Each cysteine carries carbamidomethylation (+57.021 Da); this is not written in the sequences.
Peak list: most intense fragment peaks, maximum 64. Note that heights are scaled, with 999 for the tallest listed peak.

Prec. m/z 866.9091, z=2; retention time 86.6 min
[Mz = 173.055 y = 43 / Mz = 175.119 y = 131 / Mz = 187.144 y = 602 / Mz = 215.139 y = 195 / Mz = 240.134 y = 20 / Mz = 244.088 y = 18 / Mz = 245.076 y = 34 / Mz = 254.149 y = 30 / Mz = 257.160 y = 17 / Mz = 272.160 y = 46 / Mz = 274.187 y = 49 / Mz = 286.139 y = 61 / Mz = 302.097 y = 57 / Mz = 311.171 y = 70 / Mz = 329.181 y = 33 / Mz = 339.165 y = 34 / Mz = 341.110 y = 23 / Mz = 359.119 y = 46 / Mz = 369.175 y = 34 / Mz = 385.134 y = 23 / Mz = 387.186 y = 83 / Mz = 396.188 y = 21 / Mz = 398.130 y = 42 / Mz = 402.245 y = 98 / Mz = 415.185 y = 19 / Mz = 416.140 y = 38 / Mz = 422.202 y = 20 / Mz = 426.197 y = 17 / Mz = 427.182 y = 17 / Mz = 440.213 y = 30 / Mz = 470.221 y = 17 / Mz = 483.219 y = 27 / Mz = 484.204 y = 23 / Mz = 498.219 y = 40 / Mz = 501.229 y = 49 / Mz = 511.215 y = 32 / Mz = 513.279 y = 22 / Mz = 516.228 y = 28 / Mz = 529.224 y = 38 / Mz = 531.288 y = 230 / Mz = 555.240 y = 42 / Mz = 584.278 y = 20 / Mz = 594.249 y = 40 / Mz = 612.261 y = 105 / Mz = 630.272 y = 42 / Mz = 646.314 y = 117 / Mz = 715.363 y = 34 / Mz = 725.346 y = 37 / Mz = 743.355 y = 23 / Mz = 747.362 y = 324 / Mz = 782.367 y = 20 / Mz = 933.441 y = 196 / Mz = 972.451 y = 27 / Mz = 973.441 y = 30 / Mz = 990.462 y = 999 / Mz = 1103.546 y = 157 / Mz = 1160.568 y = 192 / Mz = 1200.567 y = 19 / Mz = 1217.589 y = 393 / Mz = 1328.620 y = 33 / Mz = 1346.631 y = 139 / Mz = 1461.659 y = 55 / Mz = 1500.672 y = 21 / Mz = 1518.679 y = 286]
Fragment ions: 175.12: y1 +R | 274.19: y2 +V | 402.25: y3 +Q | 531.29: y4 +E | 646.31: y5 +D | 747.36: y6 +T | 933.44: y7 +W | 990.46: y8 +G | 1103.55: y9 +I | 1160.57: y10 +G | 1217.59: y11 +G | 1346.63: y12 +E | 1461.66: y13 +D | 1518.68: y14 +G | 215.14: b2 +TL | 272.16: b3 +G | 387.19: b4 +D | 516.23: b5 +E | 630.27: b7 +GG | 743.36: b8 +I | 257.16: y2-NH3 | 513.28: y4-H2O | 972.45: y8-H2O | 973.44: y8-NH3 | 1200.57: y11-NH3 | 1328.62: y12-H2O | 1500.67: y14-H2O | 254.15: b3-H2O | 369.18: b4-H2O | 498.22: b5-H2O | 555.24: b6-H2O | 612.26: b7-H2O | 725.35: b8-H2O | 782.37: b9-H2O | 187.14: a2 | 715.36: a8 | 173.06: int(GD) | 245.08: int(DE) | 286.14: int(LGD) | 302.10: int(GDE) | 359.12: int(GDEG) | 415.19: int(LGDE)
Assignment: TLGDEGGIGWTDEQVR, 99%
Molecular formula: C73H113N21O28 | Calculated monoisotopic mass: 1731.8064 Da | Share of listed intensity explained: 89% | Bond coverage: 14 of 15 | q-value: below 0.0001 | Organism: Ruegeria pomeroyi

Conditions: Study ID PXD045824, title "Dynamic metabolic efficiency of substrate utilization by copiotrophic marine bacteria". Organisms in this study: Alteromonas macleodii and Ruegeria pomeroyi DSS-3. The sample: strain: DSS-3; material: cells; medium: acetate. Digestion was done with trypsin. The spectra were recorded on Orbitrap Fusion.